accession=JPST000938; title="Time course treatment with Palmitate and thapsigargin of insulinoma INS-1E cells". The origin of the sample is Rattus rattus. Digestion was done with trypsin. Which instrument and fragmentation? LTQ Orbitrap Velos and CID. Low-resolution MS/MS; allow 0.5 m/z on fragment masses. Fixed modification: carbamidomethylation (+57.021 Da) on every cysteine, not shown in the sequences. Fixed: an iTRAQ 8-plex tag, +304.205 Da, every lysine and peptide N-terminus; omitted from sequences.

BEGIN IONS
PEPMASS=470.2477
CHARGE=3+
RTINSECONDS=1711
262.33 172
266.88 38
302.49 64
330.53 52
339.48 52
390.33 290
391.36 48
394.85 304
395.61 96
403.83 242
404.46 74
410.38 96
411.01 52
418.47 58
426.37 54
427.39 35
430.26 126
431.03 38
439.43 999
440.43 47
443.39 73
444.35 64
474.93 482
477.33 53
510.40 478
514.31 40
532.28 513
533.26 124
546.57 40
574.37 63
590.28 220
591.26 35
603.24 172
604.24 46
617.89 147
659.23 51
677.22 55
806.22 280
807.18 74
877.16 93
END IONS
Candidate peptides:
- DGLSEAAAQSR | high, 99%
Modified residues: only the fixed ones; Theoretical neutral mass: 1407.7261 Da; Precursor mass error: -3.4 ppm; Share of listed intensity explained: 85%; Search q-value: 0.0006; Order taken from the database: D1-G2
Fragment assignments: 262.33 [y2]; 390.33 [y3]; 391.36 [y3 iso1]; 394.85 [b5-H2O++]; 403.83 [b5++]; 410.38 [y8++]; 430.26 [b6-H2O++]; 439.43 [b6++]; 474.93 [b7++]; 477.33 [b2]; 510.40 [b8++]; 532.28 [y5]; 533.26 [y5 iso1]; 574.37 [b9++]; 590.28 [b3]; 591.26 [b3 iso1]; 603.24 [y6]; 604.24 [y6 iso1]; 617.89 [b10++]; 659.23 [b4-H2O]; 677.22 [b4]; 806.22 [b5]; 807.18 [b5 iso1]; 877.16 [b6]